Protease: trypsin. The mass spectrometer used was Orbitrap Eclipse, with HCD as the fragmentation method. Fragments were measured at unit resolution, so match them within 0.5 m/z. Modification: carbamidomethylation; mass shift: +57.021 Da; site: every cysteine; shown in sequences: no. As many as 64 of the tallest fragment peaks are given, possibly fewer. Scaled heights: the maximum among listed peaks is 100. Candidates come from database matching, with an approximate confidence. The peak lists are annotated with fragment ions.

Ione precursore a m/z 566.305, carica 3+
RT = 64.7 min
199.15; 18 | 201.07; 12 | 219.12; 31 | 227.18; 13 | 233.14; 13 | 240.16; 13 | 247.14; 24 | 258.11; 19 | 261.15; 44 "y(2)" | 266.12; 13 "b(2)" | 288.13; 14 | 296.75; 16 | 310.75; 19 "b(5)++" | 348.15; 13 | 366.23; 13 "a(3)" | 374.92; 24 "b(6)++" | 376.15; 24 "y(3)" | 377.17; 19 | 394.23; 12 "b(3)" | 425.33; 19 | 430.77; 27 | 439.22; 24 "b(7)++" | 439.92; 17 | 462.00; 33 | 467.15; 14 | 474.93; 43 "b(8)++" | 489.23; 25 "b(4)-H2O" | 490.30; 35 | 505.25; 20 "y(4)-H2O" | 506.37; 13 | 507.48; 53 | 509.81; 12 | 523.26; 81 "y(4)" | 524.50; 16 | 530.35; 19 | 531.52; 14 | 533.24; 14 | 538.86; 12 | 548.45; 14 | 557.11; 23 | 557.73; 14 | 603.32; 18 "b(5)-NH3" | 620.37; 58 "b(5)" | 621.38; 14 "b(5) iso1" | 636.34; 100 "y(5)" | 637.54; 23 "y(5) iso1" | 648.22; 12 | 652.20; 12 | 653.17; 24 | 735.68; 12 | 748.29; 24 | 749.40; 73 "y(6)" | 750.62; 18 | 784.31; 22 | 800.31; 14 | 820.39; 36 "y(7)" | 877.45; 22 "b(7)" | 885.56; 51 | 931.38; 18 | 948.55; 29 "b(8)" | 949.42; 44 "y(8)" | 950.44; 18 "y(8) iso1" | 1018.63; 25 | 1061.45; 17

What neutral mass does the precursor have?
1695.893 Da. Working: subtract the proton mass 1.00728 from the m/z, then multiply by 3.

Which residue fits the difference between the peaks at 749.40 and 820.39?
For a gap of 70.99, the match is alanine (A), with residue mass 71.04.

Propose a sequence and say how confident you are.
QHQLIQEALIFDNK (0.99)